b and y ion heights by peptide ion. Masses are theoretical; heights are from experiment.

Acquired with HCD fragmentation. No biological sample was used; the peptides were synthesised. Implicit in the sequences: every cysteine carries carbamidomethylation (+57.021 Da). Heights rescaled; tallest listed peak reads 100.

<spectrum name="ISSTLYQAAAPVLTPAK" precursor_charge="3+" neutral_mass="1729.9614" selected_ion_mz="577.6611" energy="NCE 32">
<mz>147.11 201.12 218.15 288.16 315.20 363.23 389.20 398.75 416.25 502.29 529.33 615.35 628.40 665.35 725.46 793.41 796.49 864.45 867.53 935.48 938.57 1006.52 1202.64 1229.69</mz>
<ab>60 42 21 6 52 60 27 15 17 17 14 5 22 11 100 8 25 21 2 4 13 11 2 2</ab>
<assignment>"y_1" "b_2" "y_2" "b_3" "y_3" "y_7^2" "b_4" "y_8^2" "y_4" "b_5" "y_5" "y_12^2" "y_6" "b_6" "y_7" "b_7" "y_8" "b_8" "y_9" "b_9" "y_10" "b_10" "b_12" "y_12"</assignment>
</spectrum>

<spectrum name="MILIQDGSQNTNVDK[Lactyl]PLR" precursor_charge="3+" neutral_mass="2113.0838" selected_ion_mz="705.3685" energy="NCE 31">
<mz>175.12 193.13 245.13 288.20 293.19 350.70 358.22 385.26 400.24 457.26 471.30 507.78 585.37 599.36 700.40 714.39 758.37 771.41 799.47 822.40 858.44 878.94 913.51 935.49 970.49 986.50 1014.56 1100.54 1128.60 1201.59 1256.66 1315.63 1343.69 1400.71 1515.74 1529.73</mz>
<ab>29 2 100 21 2 2 67 79 3 1 14 2 55 5 80 2 1 3 33 3 2 1 38 2 1 1 13 1 10 1 1 1 1 3 2 1</ab>
<assignment>"y_1" "y_3^2" "b_2" "y_2" "y_4^2" "y_5^2" "b_3" "y_3" "y_6^2" "y_7^2" "b_4" "y_8^2" "y_4" "b_5" "y_5" "b_6" "y_13^2" "b_7" "y_6" "y_14^2" "b_8" "y_15^2" "y_7" "y_16^2" "b_17^2" "b_9" "y_8" "b_10" "y_9" "b_11" "y_10" "b_12" "y_11" "y_12" "y_13" "b_14"</assignment>
</spectrum>

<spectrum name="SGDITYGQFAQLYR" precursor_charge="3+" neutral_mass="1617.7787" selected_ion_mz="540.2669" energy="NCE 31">
<mz>145.06 175.12 260.09 325.68 338.18 373.17 451.27 463.25 474.22 491.76 579.32 623.81 637.28 650.36 694.30 766.38 797.43 822.36 925.49 969.43 982.51 1145.57 1246.62</mz>
<ab>32 95 64 6 36 16 47 2 30 63 80 2 6 100 6 2 56 8 6 6 54 5 1</ab>
<assignment>"b_2" "y_1" "b_3" "y_5^2" "y_2" "b_4" "y_3" "y_7^2" "b_5" "y_8^2" "y_4" "y_10^2" "b_6" "y_5" "b_7" "y_13^2" "y_6" "b_8" "y_7" "b_9" "y_8" "y_9" "y_10"</assignment>
</spectrum>

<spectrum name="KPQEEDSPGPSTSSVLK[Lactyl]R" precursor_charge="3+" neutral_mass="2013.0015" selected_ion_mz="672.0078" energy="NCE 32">
<mz>175.12 226.15 244.66 354.21 375.24 381.23 407.68 431.75 475.27 483.26 488.32 523.80 533.25 587.39 600.83 612.30 627.29 674.42 727.33 761.45 766.38 814.36 862.50 911.41 949.53 968.43 1046.58 1103.61 1152.52 1200.66 1660.80</mz>
<ab>37 26 4 3 29 11 14 1 2 8 45 35 13 30 30 9 20 58 16 41 1 100 36 1 20 96 9 14 5 2 1</ab>
<assignment>"y_1" "b_2" "y_3^2" "b_3" "y_2" "y_6^2" "b_7^2" "y_7^2" "y_8^2" "b_4" "y_3" "y_9^2" "b_10^2" "y_4" "y_11^2" "b_5" "b_12^2" "y_5" "b_6" "y_6" "y_14^2" "b_7" "y_7" "b_8" "y_8" "b_9" "y_9" "y_10" "b_11" "y_11" "y_15"</assignment>
</spectrum>